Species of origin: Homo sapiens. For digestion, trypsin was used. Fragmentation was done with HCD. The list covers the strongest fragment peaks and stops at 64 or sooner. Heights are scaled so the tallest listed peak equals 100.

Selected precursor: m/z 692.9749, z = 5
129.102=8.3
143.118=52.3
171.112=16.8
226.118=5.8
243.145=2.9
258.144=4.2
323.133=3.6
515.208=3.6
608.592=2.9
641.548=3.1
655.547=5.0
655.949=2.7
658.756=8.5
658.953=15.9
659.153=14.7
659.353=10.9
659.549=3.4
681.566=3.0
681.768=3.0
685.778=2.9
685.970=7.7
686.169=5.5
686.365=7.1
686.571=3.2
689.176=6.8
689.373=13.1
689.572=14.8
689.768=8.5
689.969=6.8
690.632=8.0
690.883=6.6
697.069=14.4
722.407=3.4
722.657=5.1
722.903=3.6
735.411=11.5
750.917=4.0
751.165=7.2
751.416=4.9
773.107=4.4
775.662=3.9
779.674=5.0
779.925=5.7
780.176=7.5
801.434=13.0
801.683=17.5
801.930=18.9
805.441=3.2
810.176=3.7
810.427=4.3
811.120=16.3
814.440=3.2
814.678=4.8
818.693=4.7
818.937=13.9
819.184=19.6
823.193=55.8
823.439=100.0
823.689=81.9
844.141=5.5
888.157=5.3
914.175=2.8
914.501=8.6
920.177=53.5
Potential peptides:
  GLSSDNKPMVNLDKLKERAQRFGLNVSSISR via the M+1 peak (probable)
Mods: none
Taxon: Homo sapiens
Neutral mass: 3459.838 Da (M+1 peak)
Order taken from the database: G1-L2, S4-K7, P8-M9, K14-R31
Peaks accounted for:
- 143.118: a2
- 171.112: b2
- 258.144: b3
- 658.756: y29^5
- 658.953: y29^5 M+1
- 659.153: y29^5 M+2
- 659.353: y29^5 M+3
- 689.176: parent-H2O^5
- 689.373: parent-NH3^5
- 689.572: parent-NH3^5 M+1
- 689.768: parent-NH3^5 M+2
- 689.969: parent-NH3^5 M+3
- 697.069: y18+++
- 735.411: y19+++
- 773.107: y20+++
- 811.120: y21+++
- 844.141: y22+++
- 914.501: y9-H2O
- 920.177: y24+++